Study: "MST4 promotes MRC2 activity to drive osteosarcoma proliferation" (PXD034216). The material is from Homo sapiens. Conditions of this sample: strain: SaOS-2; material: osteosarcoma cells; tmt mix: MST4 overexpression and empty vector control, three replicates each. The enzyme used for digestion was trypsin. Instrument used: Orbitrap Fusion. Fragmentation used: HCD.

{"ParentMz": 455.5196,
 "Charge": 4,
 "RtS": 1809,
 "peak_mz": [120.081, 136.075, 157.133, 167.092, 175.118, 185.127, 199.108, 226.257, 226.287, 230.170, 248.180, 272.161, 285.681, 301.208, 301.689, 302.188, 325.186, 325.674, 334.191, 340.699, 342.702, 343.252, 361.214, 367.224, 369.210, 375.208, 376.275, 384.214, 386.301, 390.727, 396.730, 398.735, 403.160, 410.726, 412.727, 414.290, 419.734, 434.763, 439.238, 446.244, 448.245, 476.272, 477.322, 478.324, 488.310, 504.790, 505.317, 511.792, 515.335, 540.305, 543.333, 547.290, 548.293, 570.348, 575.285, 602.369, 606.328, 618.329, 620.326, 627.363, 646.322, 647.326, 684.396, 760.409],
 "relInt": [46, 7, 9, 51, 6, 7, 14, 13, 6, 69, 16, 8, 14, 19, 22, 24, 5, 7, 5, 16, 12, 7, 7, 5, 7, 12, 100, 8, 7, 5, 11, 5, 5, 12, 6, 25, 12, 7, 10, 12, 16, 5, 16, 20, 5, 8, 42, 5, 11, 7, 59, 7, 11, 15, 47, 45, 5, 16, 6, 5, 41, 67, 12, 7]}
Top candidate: (+229.16)-ALEHSALAINH(+57.02)K(+229.16) (0.90)
PTMs: a TMT 6/10/11-plex tag on the N-terminus, carbamidomethylation on H11 and a TMT 6/10/11-plex tag on K12; Formula: C75[13C]8H137N21[15N]2O22; Calculated mass: 1818.0518 Da; Precursor mass error: -1.4 ppm; Bond coverage: 11 of 11; Precursor neutral mass: 1818.049 Da; Residues whose order the peaks leave open: none
Matched peaks: 376.275 [y1], 570.348 [y2], 285.681 [y2^2+], 684.396 [y3], 342.702 [y3^2+], 434.763 [y5^2+], 301.208 [b1], 414.290 [b2], 543.333 [b3], 340.699 [b4^2+], 384.214 [b5^2+], 419.734 [b6^2+], 476.272 [b7^2+], 511.792 [b8^2+], 334.191 [y3-17^2+], 390.727 [y4-17^2+], 375.208 [b5-18^2+], 410.726 [b6-18^2+], 386.301 [a2], 515.335 [a3], 272.161 [int SAL], 230.170 [tag ion]